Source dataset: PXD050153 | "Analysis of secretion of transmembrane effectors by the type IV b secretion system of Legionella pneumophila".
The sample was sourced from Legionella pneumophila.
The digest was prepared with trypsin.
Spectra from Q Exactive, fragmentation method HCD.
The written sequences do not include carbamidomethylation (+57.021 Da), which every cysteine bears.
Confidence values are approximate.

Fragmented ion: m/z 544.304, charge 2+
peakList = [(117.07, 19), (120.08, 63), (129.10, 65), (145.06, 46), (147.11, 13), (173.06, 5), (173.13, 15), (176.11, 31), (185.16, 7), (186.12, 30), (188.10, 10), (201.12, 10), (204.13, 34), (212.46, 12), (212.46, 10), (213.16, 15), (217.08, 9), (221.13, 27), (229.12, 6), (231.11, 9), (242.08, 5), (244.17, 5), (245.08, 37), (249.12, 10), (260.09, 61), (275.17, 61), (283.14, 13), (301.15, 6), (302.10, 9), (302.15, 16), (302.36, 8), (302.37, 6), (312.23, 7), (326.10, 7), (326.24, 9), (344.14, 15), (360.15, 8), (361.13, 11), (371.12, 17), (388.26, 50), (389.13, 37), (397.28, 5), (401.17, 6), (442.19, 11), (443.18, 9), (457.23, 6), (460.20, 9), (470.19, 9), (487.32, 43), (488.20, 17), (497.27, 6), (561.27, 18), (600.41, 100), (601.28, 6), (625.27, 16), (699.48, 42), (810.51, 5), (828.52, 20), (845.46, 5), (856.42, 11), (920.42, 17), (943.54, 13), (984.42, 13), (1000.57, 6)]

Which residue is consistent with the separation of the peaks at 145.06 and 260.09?
The distance between the peaks is 115.03, which fits the residue mass of aspartate (D), 115.03.

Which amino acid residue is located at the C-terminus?
K (lysine).

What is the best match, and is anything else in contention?
SGDEVIVIAGK
Conf.: 99%

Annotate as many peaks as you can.
* 147.11 = y(1)
* 204.13 = y(2)
* 275.17 = y(3)
* 388.26 = y(4)
* 487.32 = y(5)
* 244.17 = y(5)(2+)
* 600.41 = y(6)
* 699.48 = y(7)
* 828.52 = y(8)
* 943.54 = y(9)
* 1000.57 = y(10)
* 145.06 = b(2)
* 260.09 = b(3)
* 389.13 = b(4)
* 488.20 = b(5)
* 601.28 = b(6)
* 129.10 = y(1)-H2O
* 186.12 = y(2)-H2O
* 810.51 = y(8)-H2O
* 242.08 = b(3)-H2O
* 371.12 = b(4)-H2O
* 470.19 = b(5)-H2O
* 117.07 = a(2)
* 361.13 = a(4)
* 460.20 = a(5)
* 173.06 = internal GD
* 185.16 = internal VI-CO
* 201.12 = internal EV-CO
* 213.16 = internal VI
* 217.08 = internal DE-CO
* 229.12 = internal EV
* 245.08 = internal DE
* 302.10 = internal GDE
* 312.23 = internal VIV
* 326.24 = internal IVI
* 344.14 = internal DEV
* 397.28 = internal IVIA
* 401.17 = internal GDEV
* 457.23 = internal DEVI

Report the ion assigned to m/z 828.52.
m/z 828.52 is identified as y(8), representing the last 8 residues (EVIVIAGK), charge 1+.

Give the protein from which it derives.
Large ribosomal subunit protein uL24 (rplX, Q5ZYN2), residues 6 to 16.

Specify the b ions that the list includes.
b2, b3, b4, b5 and b6.

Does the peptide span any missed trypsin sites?
None present.